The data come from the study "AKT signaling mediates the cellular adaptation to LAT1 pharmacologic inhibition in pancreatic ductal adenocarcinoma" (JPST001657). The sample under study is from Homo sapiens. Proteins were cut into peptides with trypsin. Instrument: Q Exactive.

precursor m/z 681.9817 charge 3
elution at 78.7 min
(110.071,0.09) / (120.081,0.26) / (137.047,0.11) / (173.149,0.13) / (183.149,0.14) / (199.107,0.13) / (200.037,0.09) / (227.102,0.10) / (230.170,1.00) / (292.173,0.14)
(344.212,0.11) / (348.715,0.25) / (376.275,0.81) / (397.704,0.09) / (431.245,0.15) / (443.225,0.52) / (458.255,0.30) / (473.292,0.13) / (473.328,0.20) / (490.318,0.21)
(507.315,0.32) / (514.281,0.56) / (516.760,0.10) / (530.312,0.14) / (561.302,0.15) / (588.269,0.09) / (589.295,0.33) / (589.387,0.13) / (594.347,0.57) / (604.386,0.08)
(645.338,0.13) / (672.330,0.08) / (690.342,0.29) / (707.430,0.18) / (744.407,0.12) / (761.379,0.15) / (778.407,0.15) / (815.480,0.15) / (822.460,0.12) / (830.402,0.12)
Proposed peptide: [TMT6plex]-NNMTAS[Phospho]M[Oxidation]FDLSMK[TMT6plex], secure
Modifications: a TMT 6/10/11-plex tag on the N-terminus, phosphorylation on S6, oxidation on M7 and a TMT 6/10/11-plex tag on K13 | Formula: C77[13C]8H141N18[15N]2O29PS3 | Error: -2.4 ppm | Bond coverage: 10 of 12 | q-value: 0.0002 | Observed mass: 2042.923 Da | Residues the ladder does not order: S6-F8
Fragment annotation:
| m/z | ion |
|---|---|
| 120.08 | immonium F |
| 230.17 | intact tag |
| 344.21 | b1 |
| 376.28 | y1 |
| 458.26 | b2 |
| 507.32 | y2 |
| 561.30 | a3 |
| 589.30 | b3 |
| 594.35 | y3 |
| 672.33 | b4-H2O |
| 690.34 | b4 |
| 707.43 | y4 |
| 761.38 | b5 |
| 822.46 | y5 |
| 830.40 | b6-H3PO4 |